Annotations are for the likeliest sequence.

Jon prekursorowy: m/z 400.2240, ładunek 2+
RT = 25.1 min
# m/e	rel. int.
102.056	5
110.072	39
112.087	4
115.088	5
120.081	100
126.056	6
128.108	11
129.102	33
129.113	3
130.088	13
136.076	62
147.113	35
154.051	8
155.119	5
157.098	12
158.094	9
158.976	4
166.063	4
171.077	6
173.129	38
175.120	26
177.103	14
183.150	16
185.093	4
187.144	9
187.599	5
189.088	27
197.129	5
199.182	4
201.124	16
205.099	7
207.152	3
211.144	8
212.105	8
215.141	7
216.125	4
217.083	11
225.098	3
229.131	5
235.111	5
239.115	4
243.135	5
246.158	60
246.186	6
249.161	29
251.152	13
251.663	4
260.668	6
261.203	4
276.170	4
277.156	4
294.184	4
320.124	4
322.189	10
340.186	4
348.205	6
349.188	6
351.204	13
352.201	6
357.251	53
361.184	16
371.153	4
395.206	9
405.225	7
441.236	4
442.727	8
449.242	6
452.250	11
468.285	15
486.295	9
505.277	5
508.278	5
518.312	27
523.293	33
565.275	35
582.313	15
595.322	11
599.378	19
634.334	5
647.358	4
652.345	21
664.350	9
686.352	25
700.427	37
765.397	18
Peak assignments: y1 +K at 147.113; y2 +F at 294.184; y3 +G at 351.204; y4 +T at 452.250; y5 +A at 523.293; y6 +Y at 686.352; b2 +LY at 277.156; b4 +AT at 449.242; y1-H2O at 129.102; y1-NH3 at 130.088; y2-H2O at 276.170; y5-H2O at 505.277; a2 at 249.161; immonium F at 120.081; immonium Y at 136.076
Leading candidate: LYATGFK (prob. 99%)
Modified residues: none
Monoisotopic mass: 798.4276 Da
Backbone bonds with an ion: 6 of 6
Species: Saccharomyces cerevisiae
Observed mass: 798.433 Da
Termini: one end was not made by the enzyme
Stretches of unproven order: none

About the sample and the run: The sample was prepared from Saccharomyces cerevisiae. Recorded for this sample: material: mitochondria; genotype: fmp40 deletion; method: Orbitrap Exploris 480, DDA positive mode. Peptides were generated by digestion with trypsin. Fragmentation mode: HCD.